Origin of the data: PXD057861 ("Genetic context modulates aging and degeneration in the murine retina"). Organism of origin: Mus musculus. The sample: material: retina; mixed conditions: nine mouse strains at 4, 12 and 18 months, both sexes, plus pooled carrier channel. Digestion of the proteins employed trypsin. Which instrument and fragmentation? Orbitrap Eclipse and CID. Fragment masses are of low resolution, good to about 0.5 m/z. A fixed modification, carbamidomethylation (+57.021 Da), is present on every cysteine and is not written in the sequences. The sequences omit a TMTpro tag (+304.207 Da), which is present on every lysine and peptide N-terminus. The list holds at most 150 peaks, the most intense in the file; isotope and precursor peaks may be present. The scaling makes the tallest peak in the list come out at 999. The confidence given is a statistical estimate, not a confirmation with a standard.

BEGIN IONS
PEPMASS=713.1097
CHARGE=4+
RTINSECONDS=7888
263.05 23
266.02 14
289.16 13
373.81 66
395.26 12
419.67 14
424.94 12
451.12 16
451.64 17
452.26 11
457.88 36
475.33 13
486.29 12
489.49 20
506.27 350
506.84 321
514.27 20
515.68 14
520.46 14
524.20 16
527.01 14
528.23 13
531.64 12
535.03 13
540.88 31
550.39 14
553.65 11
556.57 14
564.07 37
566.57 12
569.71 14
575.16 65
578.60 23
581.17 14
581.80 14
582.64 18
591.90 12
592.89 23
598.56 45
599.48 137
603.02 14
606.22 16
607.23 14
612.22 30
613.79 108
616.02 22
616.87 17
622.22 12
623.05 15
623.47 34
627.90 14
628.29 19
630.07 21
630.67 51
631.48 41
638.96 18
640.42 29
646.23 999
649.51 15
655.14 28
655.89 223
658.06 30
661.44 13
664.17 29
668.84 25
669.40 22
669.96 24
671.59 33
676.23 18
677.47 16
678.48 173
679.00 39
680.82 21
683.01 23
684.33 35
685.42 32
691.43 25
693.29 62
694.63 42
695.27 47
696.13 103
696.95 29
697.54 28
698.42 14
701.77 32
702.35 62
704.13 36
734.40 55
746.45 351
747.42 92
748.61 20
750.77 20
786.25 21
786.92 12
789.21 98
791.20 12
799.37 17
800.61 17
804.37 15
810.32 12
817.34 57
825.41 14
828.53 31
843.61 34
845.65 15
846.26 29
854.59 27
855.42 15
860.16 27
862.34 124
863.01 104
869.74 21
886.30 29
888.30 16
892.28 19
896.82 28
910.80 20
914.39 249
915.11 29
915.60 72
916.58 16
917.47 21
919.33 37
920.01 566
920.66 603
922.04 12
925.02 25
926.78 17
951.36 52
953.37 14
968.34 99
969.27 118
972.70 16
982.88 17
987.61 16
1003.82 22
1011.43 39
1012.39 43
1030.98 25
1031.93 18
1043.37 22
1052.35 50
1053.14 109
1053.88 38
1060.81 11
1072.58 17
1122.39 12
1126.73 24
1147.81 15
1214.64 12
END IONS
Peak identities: 746.45: y6, 817.34: y7 +A, 914.39: y8 +P, 1011.43: y9 +P, 506.27: y9^2, 789.21: b11^2, 862.34: b12^2 +M[Oxidation], 920.01: b13^2 +D, 968.34: b14^2 +P, 747.42: y6 13C
Candidates, best first:
- LGIDDLVHFDFM[Oxidation]DPPAPETLMR (prob. 90%)
Mods: oxidation on M12 | Elemental formula: C122[13C]7H198N28[15N]2O38S2 | Calculated monoisotopic mass: 2848.4100 Da | Share of listed intensity explained: 25% | Cleavages seen: 6 of 21 | Source protein: ATP-dependent RNA helicase DHX15 (Dhx15, O35286) | Measured neutral mass: 2848.410 Da